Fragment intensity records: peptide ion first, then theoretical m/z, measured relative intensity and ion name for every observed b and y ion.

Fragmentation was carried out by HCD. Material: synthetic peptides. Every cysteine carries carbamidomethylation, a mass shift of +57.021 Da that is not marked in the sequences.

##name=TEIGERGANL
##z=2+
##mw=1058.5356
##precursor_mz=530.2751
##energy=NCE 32
| m/e | RA | assignment |
| :-: | :-: | :-: |
| 132.10 | 5 | y1 |
| 231.10 | 67 | b2 |
| 246.14 | 3 | y2 |
| 344.18 | 2 | b3 |
| 415.23 | 3 | y8²⁺ |
| 530.30 | 12 | y5 |
| 659.35 | 5 | y6 |
| 686.35 | 2 | b6 |
| 716.37 | 87 | y7 |
| 743.37 | 1 | b7 |
| 814.41 | 6 | b8 |
| 829.45 | 100 | y8 |
| 928.45 | 8 | b9 |
| 958.50 | 5 | y9 |

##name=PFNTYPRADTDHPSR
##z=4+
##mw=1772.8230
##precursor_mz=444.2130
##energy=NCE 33
| m/e | RA | assignment |
| :-: | :-: | :-: |
| 175.12 | 21 | y1 |
| 180.11 | 16 | y3²⁺ |
| 245.13 | 15 | b2 |
| 248.63 | 14 | y4²⁺ |
| 262.15 | 15 | y2 |
| 356.67 | 6 | y6²⁺ |
| 359.20 | 100 | y3 |
| 384.52 | 1 | y10³⁺ |
| 438.88 | 2 | y11³⁺ |
| 460.22 | 3 | b4 |
| 472.56 | 4 | y12³⁺ |
| 496.26 | 66 | y4 |
| 504.90 | 9 | b13³⁺ |
| 510.57 | 3 | y13³⁺ |
| 527.75 | 1 | y9²⁺ |
| 576.28 | 46 | y10²⁺ |
| 611.29 | 2 | y5 |
| 639.79 | 4 | b11²⁺ |
| 657.81 | 22 | y11²⁺ |
| 708.34 | 36 | y12²⁺ |
| 712.34 | 7 | y6 |
| 756.85 | 13 | b13²⁺ |
| 765.36 | 29 | y13²⁺ |
| 827.36 | 1 | y7 |
| 898.40 | 3 | y8 |
| 1278.57 | 4 | b11 |

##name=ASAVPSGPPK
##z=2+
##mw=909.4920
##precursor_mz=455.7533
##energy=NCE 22
| m/e | RA | assignment |
| :-: | :-: | :-: |
| 159.08 | 10 | b2 |
| 230.11 | 18 | b3 |
| 291.67 | 7 | y6²⁺ |
| 329.18 | 25 | b4 |
| 341.20 | 2 | y7²⁺ |
| 376.72 | 3 | y8²⁺ |
| 398.24 | 1 | y4 |
| 420.23 | 3 | y9²⁺ |
| 485.27 | 1 | y5 |
| 582.32 | 100 | y6 |
| 681.39 | 10 | y7 |
| 752.43 | 18 | y8 |
| 839.46 | 2 | y9 |

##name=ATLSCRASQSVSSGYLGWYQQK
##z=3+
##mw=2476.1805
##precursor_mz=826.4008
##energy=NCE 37
| m/e | RA | assignment |
| :-: | :-: | :-: |
| 147.11 | 26 | y1 |
| 173.09 | 37 | b2 |
| 275.17 | 33 | y2 |
| 403.23 | 19 | y3 |
| 531.75 | 11 | b10²⁺ |
| 566.29 | 57 | y4 |
| 689.34 | 13 | b6 |
| 752.37 | 28 | y5 |
| 760.38 | 11 | b7 |
| 809.39 | 100 | y6 |
| 847.41 | 23 | b8 |
| 922.48 | 31 | y7 |
| 975.47 | 34 | b9 |
| 1062.50 | 36 | b10 |
| 1085.54 | 17 | y8 |
| 1161.57 | 15 | b11 |
| 1316.63 | 19 | y11 |
| 1392.65 | 22 | b14 |

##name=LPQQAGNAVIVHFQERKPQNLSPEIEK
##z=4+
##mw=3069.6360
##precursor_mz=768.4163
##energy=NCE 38
| m/e | RA | assignment |
| :-: | :-: | :-: |
| 147.11 | 95 | y1 |
| 211.14 | 33 | b2 |
| 276.16 | 67 | y2 |
| 339.20 | 21 | b3 |
| 389.24 | 60 | y3 |
| 467.26 | 16 | b4 |
| 518.28 | 11 | y4 |
| 538.30 | 11 | b5 |
| 595.32 | 5 | b6 |
| 615.33 | 100 | y5 |
| 660.68 | 12 | y16³⁺ |
| 688.38 | 4 | b13²⁺ |
| 693.70 | 4 | y17³⁺ |
| 702.37 | 32 | y6 |
| 709.36 | 18 | b7 |
| 719.90 | 5 | y12²⁺ |
| 752.41 | 7 | b14²⁺ |
| 780.40 | 26 | b8 |
| 784.43 | 7 | y13²⁺ |
| 815.45 | 9 | y7 |
| 819.44 | 4 | b22³⁺ |
| 845.12 | 2 | y22³⁺ |
| 848.45 | 9 | y14²⁺ |
| 879.47 | 23 | b9 |
| 894.98 | 2 | b16²⁺ |
| 911.49 | 4 | y24³⁺ |
| 921.99 | 21 | y15²⁺ |
| 929.49 | 11 | y8 |
| 959.03 | 2 | b17²⁺ |
| 975.52 | 7 | b26³⁺ |
| 986.52 | 4 | y26³⁺ |
| 990.52 | 25 | y16²⁺ |
| 992.55 | 7 | b10 |
| 1040.05 | 14 | y17²⁺ |
| 1057.55 | 2 | y9 |
| 1096.59 | 11 | y18²⁺ |
| 1146.13 | 7 | y19²⁺ |
| 1154.61 | 16 | y10 |
| 1228.66 | 18 | b22²⁺ |
| 1282.70 | 4 | y11 |
| 1302.70 | 2 | y23²⁺ |
| 1366.73 | 7 | y24²⁺ |
| 1567.84 | 7 | y13 |
| 1695.90 | 4 | y14 |
| 1842.97 | 4 | y15 |

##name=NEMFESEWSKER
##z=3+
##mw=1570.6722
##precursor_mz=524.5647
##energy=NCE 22
| m/e | RA | assignment |
| :-: | :-: | :-: |
| 175.12 | 1 | y1 |
| 244.09 | 28 | b2 |
| 353.19 | 2 | y5²⁺ |
| 375.13 | 8 | b3 |
| 461.22 | 10 | y7²⁺ |
| 525.75 | 20 | y8²⁺ |
| 599.28 | 63 | y9²⁺ |
| 664.80 | 100 | y10²⁺ |
| 705.37 | 2 | y5 |
| 729.32 | 8 | y11²⁺ |
| 921.44 | 1 | y7 |

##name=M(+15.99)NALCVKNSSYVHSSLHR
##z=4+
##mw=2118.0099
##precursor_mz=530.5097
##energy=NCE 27
| m/e | RA | assignment |
| :-: | :-: | :-: |
| 175.12 | 11 | y1 |
| 262.09 | 13 | b2 |
| 333.12 | 10 | b3 |
| 368.70 | 17 | y6²⁺ |
| 418.23 | 5 | y7²⁺ |
| 472.24 | 16 | y12³⁺ |
| 499.76 | 8 | y8²⁺ |
| 505.27 | 16 | y13³⁺ |
| 507.57 | 4 | b13³⁺ |
| 512.29 | 12 | y4 |
| 543.28 | 8 | y9²⁺ |
| 558.61 | 50 | y14³⁺ |
| 586.79 | 11 | y10²⁺ |
| 596.31 | 52 | y15³⁺ |
| 599.33 | 36 | y5 |
| 619.98 | 100 | y16³⁺ |
| 643.82 | 45 | y11²⁺ |
| 658.00 | 49 | y17³⁺ |
| 707.86 | 15 | y12²⁺ |
| 736.38 | 17 | y6 |
| 757.40 | 4 | y13²⁺ |
| 837.41 | 8 | y14²⁺ |

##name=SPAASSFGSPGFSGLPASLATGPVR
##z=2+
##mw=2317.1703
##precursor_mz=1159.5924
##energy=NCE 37
| m/e | RA | assignment |
| :-: | :-: | :-: |
| 175.12 | 14 | y1 |
| 185.09 | 29 | b2 |
| 256.13 | 72 | b3 |
| 327.17 | 53 | b4 |
| 371.24 | 8 | y3 |
| 414.20 | 16 | b5 |
| 428.26 | 20 | y4 |
| 501.23 | 6 | b6 |
| 529.31 | 14 | y5 |
| 600.35 | 18 | y6 |
| 648.30 | 3 | b7 |
| 705.32 | 6 | b8 |
| 713.43 | 8 | y7 |
| 763.92 | 3 | y16²⁺ |
| 792.35 | 3 | b9 |
| 800.46 | 11 | y8 |
| 871.50 | 5 | y9 |
| 909.48 | 1 | y19²⁺ |
| 968.55 | 100 | y10 |
| 1081.64 | 8 | y11 |
| 1138.66 | 22 | y12 |
| 1225.69 | 28 | y13 |
| 1372.76 | 8 | y14 |
| 1429.78 | 11 | y15 |
| 1526.83 | 88 | y16 |
| 1613.86 | 12 | y17 |
| 1670.89 | 26 | y18 |
| 1817.95 | 7 | y19 |
| 1904.99 | 4 | y20 |
| 1992.02 | 3 | y21 |

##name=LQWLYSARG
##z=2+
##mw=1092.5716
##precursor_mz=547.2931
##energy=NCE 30
| m/e | RA | assignment |
| :-: | :-: | :-: |
| 76.04 | 9 | y1 |
| 242.15 | 54 | b2 |
| 303.18 | 3 | y3 |
| 390.21 | 14 | y4 |
| 426.72 | 2 | y7²⁺ |
| 428.23 | 12 | b3 |
| 490.75 | 4 | y8²⁺ |
| 509.78 | 3 | b8²⁺ |
| 541.31 | 5 | b4 |
| 553.27 | 42 | y5 |
| 666.36 | 35 | y6 |
| 704.38 | 3 | b5 |
| 852.44 | 100 | y7 |
| 980.49 | 4 | y8 |

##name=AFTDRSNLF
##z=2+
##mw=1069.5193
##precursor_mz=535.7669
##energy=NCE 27
| m/e | RA | assignment |
| :-: | :-: | :-: |
| 166.09 | 52 | y1 |
| 219.11 | 24 | b2 |
| 279.17 | 10 | y2 |
| 320.16 | 2 | b3 |
| 396.69 | 5 | b7²⁺ |
| 426.71 | 1 | y7²⁺ |
| 453.23 | 8 | b8²⁺ |
| 500.25 | 2 | y8²⁺ |
| 591.29 | 5 | b5 |
| 636.35 | 3 | y5 |
| 678.32 | 2 | b6 |
| 751.37 | 14 | y6 |
| 792.36 | 50 | b7 |
| 852.42 | 100 | y7 |
| 905.45 | 49 | b8 |
| 999.49 | 3 | y8 |

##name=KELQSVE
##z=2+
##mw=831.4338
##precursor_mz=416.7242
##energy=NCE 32
| m/e | RA | assignment |
| :-: | :-: | :-: |
| 148.06 | 100 | y1 |
| 247.13 | 9 | y2 |
| 250.15 | 6 | b4²⁺ |
| 258.14 | 5 | b2 |
| 293.66 | 4 | b5²⁺ |
| 371.23 | 9 | b3 |
| 499.29 | 17 | b4 |
| 586.32 | 46 | b5 |
| 685.39 | 22 | b6 |

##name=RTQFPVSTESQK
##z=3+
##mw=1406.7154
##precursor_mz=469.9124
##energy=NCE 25
| m/e | RA | assignment |
| :-: | :-: | :-: |
| 147.11 | 2 | y1 |
| 193.61 | 1 | b3²⁺ |
| 258.16 | 2 | b2 |
| 267.15 | 6 | b4²⁺ |
| 296.65 | 2 | y5²⁺ |
| 315.67 | 31 | b5²⁺ |
| 340.17 | 3 | y6²⁺ |
| 362.20 | 6 | y3 |
| 365.21 | 2 | b6²⁺ |
| 386.21 | 36 | b3 |
| 408.72 | 2 | b7²⁺ |
| 438.23 | 20 | y8²⁺ |
| 491.25 | 6 | y4 |
| 511.76 | 1 | y9²⁺ |
| 533.28 | 100 | b4 |
| 592.29 | 11 | y5 |
| 679.33 | 81 | y6 |
| 729.40 | 10 | b6 |
| 778.39 | 13 | y7 |
| 816.44 | 2 | b7 |
| 875.45 | 13 | y8 |

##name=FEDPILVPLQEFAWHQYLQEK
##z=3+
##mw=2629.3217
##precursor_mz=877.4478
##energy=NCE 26
| m/e | RA | assignment |
| :-: | :-: | :-: |
| 147.11 | 2 | y1 |
| 277.12 | 12 | b2 |
| 392.15 | 14 | b3 |
| 489.20 | 3 | b4 |
| 602.28 | 4 | b5 |
| 680.36 | 1 | y5 |
| 715.37 | 7 | b6 |
| 803.89 | 1 | y12²⁺ |
| 808.42 | 3 | y6 |
| 814.43 | 7 | b7 |
| 908.95 | 100 | y14²⁺ |
| 945.48 | 4 | y7 |
| 958.49 | 45 | y15²⁺ |
| 1015.03 | 34 | y16²⁺ |
| 1071.57 | 7 | y17²⁺ |
| 1120.10 | 30 | y18²⁺ |
| 1131.56 | 4 | y8 |
| 1177.61 | 14 | y19²⁺ |
| 1178.09 | 6 | b19²⁺ |
| 1202.60 | 3 | y9 |
| 1349.66 | 3 | y10 |
| 1478.71 | 1 | y11 |
| 1816.90 | 9 | y14 |

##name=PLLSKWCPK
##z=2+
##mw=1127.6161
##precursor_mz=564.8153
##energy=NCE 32
| m/e | RA | assignment |
| :-: | :-: | :-: |
| 147.11 | 6 | y1 |
| 211.14 | 100 | b2 |
| 244.17 | 34 | y2 |
| 324.23 | 17 | b3 |
| 359.69 | 3 | y5²⁺ |
| 403.20 | 7 | y6²⁺ |
| 404.20 | 26 | y3 |
| 411.26 | 5 | b4 |
| 459.75 | 25 | y7²⁺ |
| 516.29 | 32 | y8²⁺ |
| 539.36 | 5 | b5 |
| 590.28 | 33 | y4 |
| 718.37 | 19 | y5 |
| 725.43 | 3 | b6 |
| 805.40 | 80 | y6 |
| 885.47 | 8 | b7 |
| 918.49 | 99 | y7 |
| 1031.57 | 27 | y8 |